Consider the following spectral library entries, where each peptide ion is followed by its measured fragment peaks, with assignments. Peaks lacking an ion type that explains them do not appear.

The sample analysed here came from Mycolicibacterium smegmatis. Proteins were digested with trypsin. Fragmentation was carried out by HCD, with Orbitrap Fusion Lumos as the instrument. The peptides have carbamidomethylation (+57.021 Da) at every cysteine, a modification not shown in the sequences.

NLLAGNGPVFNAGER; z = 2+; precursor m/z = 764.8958
200.139: I = 9999 (a2)
228.133: I = 7553 (b2)
313.222: I = 1341 (a3)
324.191: I = 1350 (b3-NH3)
341.217: I = 7836 (b3)
412.252: I = 1484 (b4)
432.219: I = 1546 (y4)
546.262: I = 2153 (y5)
693.329: I = 2942 (y6)
889.447: I = 3840 (y8)
946.468: I = 5488 (y9)
1060.514: I = 2484 (y10)
1100.513: I = 2942 (y11-NH3)
1117.534: I = 6996 (y11)
1188.572: I = 7289 (y12)
Confidence: firm

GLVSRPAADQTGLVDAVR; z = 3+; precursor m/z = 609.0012
169.096: I = 615 (internal PA)
171.112: I = 2262 (b2)
175.118: I = 1445 (y1)
187.107: I = 374 (internal VS)
270.180: I = 1318 (b3)
274.187: I = 610 (y2)
343.207: I = 502 (internal VSR)
345.224: I = 4106 (y3)
357.211: I = 446 (b4)
460.250: I = 5248 (y4)
470.764: I = 819 (y9-H2O^2+)
498.266: I = 1205 (b10^2+)
513.313: I = 2196 (b5)
548.789: I = 1355 (b11^2+)
559.318: I = 8222 (y5)
568.295: I = 1230 (b12-H2O^2+)
672.401: I = 2846 (y6)
729.422: I = 9999 (y7)
769.407: I = 1608 (y15-H2O^2+)
769.899: I = 1511 (y15-NH3^2+)
778.411: I = 4697 (y15^2+)
819.437: I = 2595 (y16-NH3^2+)
827.944: I = 5170 (y16^2+)
830.470: I = 4992 (y8)
867.465: I = 3947 (b9)
941.499: I = 723 (y9-NH3)
958.526: I = 628 (y9)
995.521: I = 1896 (b10)
1153.595: I = 1610 (b12)
1312.680: I = 517 (y13)
Confidence: firm